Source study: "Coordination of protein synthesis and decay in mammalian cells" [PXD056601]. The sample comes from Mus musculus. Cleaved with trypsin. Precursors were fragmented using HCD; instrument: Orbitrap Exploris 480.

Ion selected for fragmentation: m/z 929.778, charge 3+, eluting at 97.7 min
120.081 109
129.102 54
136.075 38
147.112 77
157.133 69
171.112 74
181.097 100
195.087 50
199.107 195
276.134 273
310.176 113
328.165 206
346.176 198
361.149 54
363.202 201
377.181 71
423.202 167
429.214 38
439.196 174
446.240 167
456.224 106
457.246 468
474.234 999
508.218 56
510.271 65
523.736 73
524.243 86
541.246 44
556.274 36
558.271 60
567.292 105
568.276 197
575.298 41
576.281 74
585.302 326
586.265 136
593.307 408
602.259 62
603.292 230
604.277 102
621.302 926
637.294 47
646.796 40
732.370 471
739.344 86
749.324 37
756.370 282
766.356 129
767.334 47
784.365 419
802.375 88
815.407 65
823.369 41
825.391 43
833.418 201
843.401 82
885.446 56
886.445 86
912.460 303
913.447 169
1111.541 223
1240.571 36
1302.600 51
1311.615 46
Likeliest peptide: ALPNGRDAPDGPSVEAEPEYTFEGLR
P(correct): 0.60
Runners-up: none
Fragment ions:
mz,ion
120.081,immonium F
136.075,immonium Y
157.133,a2
524.243,b11-NH3++
556.274,y9++
885.446,y7
1111.541,y9
1240.571,y10
1311.615,y11